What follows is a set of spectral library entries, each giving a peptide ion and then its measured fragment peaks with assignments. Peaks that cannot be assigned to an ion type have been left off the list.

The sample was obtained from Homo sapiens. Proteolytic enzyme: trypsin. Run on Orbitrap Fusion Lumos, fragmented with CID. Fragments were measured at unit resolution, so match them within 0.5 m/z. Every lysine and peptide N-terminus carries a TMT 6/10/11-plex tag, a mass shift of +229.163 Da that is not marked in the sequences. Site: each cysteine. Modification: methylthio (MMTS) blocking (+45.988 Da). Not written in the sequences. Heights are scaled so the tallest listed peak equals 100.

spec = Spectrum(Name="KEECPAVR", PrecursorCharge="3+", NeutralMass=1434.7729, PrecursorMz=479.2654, ms2=[(175.04, 16, "y1"), (257.07, 5, "y2-17"), (344.93, 10, "y3"), (358.72, 14, "b2^2"), (423.43, 18, "b3^2"), (442.36, 7, "y4"), (473.45, 44, "p-18^3"), (497.92, 17, "b4^2"), (581.96, 100, "b6^2"), (591.20, 9, "y5"), (631.52, 76, "b7^2"), (720.36, 6, "y6")])
Posterior probability: 0.98

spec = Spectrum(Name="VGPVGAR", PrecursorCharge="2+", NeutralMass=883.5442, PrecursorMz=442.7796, ms2=[(158.16, 21, "y1-17"), (175.13, 42, "y1"), (229.16, 9, "y2-17"), (301.36, 39, "a1"), (329.36, 56, "b1"), (386.30, 26, "b2"), (433.84, 75, "p-18^2"), (499.27, 23, "y5"), (554.42, 17, "a4"), (556.29, 100, "y6"), (557.30, 9, "y6 isotope"), (582.33, 62, "b4"), (639.36, 48, "b5"), (682.40, 26, "a6"), (710.51, 93, "b6")])
Posterior probability: 0.95